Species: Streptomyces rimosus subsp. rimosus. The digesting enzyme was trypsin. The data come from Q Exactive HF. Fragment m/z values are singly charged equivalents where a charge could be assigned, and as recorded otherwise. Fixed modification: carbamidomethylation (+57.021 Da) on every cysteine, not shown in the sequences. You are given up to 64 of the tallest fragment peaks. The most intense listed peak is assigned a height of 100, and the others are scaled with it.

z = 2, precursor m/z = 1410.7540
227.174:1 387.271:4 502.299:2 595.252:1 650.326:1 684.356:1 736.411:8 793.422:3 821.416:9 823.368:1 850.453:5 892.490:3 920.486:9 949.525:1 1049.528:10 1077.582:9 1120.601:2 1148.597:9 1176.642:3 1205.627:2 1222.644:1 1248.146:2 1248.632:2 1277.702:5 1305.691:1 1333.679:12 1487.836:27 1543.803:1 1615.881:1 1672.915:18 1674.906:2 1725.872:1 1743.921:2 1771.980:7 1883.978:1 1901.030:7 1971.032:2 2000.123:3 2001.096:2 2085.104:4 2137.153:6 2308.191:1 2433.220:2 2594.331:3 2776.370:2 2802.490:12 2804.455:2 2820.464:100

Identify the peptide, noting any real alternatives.
LLVGEGDHVEVGQPLTVGAVNPHDVLR
Est. probability: 99%

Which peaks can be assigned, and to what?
[(1487.836, "y14"), (1672.915, "y16"), (1333.679, "b13"), (1049.528, "b10"), (821.416, "b8"), (1077.582, "y10"), (1148.597, "b11"), (920.486, "b9"), (736.411, "y6"), (1901.030, "y18"), (1771.980, "y17"), (2137.153, "y20"), (850.453, "y7"), (1277.702, "y12"), (387.271, "y3"), (2085.104, "b21"), (2594.331, "y25"), (892.490, "a9"), (793.422, "a8"), (1176.642, "y11"), (1205.627, "b12"), (1971.032, "b20"), (1743.921, "b17"), (1120.601, "a11"), (1248.146, "y24(2+)"), (502.299, "y4"), (949.525, "y8"), (1543.803, "b15"), (1615.881, "y15"), (227.174, "b2"), (684.356, "b7"), (1883.978, "y18-NH3")]

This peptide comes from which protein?
DNA-directed RNA polymerase subunit beta' (rpoC, A0ABY3Z3N9), residues 1080 to 1106.

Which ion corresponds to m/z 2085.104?
Peak m/z 2085.104 -> b21: the first 21 residues (LLVGEGDHVEVGQPLTVGAVN), charge 1+.

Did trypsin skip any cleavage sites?
None present.